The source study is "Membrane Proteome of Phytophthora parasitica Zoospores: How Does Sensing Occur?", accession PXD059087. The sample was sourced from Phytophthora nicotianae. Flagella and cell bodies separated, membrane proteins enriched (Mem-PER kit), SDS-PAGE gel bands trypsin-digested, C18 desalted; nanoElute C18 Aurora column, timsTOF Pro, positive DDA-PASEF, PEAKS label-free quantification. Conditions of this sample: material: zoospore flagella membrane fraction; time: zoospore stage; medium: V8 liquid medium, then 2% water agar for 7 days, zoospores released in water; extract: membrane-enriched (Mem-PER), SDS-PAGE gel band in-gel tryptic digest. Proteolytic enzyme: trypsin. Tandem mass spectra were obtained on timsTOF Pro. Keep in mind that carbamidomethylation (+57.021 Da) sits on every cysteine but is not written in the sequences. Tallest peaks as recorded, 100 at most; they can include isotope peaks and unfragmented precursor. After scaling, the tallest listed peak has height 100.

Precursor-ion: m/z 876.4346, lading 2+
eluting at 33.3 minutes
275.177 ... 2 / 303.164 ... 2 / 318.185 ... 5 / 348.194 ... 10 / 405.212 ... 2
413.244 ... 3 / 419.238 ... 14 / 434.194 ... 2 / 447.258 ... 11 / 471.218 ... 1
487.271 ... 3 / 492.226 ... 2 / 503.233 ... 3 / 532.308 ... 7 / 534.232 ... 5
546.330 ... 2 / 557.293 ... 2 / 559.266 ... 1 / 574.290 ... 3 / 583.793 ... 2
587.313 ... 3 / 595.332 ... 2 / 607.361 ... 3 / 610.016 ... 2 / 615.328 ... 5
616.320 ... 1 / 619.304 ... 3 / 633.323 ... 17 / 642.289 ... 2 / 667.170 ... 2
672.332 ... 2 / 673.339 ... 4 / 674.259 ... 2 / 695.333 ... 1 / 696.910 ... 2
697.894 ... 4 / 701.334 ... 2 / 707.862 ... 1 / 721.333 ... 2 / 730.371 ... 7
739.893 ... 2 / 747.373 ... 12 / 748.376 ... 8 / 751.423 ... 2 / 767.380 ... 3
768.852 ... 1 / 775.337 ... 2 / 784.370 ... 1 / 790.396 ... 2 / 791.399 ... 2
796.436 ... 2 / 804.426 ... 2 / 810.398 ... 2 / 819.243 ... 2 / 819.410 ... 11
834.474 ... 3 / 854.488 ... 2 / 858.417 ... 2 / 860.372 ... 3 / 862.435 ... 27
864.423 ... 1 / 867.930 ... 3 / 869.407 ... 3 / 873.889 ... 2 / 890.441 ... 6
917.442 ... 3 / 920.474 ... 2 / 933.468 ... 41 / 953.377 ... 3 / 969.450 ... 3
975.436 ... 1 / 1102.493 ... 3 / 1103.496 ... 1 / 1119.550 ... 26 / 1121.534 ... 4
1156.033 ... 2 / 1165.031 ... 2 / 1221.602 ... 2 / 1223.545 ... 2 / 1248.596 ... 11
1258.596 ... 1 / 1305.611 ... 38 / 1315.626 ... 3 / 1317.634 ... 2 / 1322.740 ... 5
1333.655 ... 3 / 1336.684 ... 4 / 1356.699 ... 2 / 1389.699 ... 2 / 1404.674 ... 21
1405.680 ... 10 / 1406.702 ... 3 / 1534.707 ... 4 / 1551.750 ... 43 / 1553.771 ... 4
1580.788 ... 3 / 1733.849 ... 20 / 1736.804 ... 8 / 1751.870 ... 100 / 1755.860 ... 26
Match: SLFVGEWADNTITNGK (confidence 99%)
Formula: C78H118N20O26
Precursor mass error: +1.2 ppm
Bonds covered: 9 of 15
Ion assignments:
532.308	y5
862.435	y8
933.468	y9
1119.550	y10
1248.596	y11
1305.611	y12
1404.674	y13
1551.750	y14
348.194	b3
447.258	b4
633.323	b6
819.410	b7
890.441	b8
1333.655	b12
616.320	y6-NH3
730.371	y7-NH3
1534.707	y14-NH3
767.380	y14-H2O(2+)
615.328	b6-H2O
1102.493	b10-NH3
1315.626	b12-H2O
867.930	prec-NH3(2+)
1751.870	prec
1103.496	b10-NH3 isotope
1405.680	y13 isotope